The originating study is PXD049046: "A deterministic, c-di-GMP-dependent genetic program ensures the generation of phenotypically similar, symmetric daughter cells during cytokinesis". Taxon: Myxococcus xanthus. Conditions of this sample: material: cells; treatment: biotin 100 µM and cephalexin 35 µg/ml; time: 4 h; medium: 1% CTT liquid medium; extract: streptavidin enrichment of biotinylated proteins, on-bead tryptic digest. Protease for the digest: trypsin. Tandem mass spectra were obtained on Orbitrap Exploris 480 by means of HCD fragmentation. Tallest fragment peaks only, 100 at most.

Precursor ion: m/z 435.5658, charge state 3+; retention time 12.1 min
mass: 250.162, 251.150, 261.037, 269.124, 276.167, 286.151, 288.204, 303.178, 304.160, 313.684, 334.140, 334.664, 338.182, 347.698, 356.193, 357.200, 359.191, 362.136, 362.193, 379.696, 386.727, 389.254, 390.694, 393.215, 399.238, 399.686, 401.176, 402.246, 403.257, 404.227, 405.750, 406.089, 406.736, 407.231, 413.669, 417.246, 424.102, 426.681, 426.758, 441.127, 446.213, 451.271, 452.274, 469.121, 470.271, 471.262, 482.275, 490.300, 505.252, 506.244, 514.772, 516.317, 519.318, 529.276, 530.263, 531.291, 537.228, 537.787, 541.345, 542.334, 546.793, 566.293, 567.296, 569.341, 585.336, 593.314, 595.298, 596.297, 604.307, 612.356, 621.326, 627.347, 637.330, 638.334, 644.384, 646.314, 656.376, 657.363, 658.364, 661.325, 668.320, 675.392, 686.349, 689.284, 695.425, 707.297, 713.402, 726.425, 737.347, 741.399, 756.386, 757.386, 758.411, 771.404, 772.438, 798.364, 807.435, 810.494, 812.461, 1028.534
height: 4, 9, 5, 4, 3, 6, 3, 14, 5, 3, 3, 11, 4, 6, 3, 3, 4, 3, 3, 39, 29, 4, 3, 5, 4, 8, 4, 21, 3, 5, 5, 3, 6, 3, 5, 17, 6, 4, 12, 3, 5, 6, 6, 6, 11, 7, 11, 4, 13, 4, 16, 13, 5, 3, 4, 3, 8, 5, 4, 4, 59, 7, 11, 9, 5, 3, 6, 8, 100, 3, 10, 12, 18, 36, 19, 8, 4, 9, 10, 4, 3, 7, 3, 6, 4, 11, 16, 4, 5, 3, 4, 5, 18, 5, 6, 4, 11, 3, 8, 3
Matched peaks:
y7: 713.40
y10++: 514.77
y11++: 596.30
y8: 812.46
y9++: 471.26
y8++: 406.74
y5: 519.32
y6: 656.38
y7++: 357.20
y10: 1028.53
Sequence: IYSEVGHGTTIK
How sure: highly likely
Other possibilities: none
Elemental formula: C58H93N15O19 | Monoisotopic mass: 1303.6772 Da | Error: -1.3 ppm | Matched intensity: 9% | Bonds covered: 7 of 11 | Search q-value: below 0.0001 | Order taken from the database: G8-K12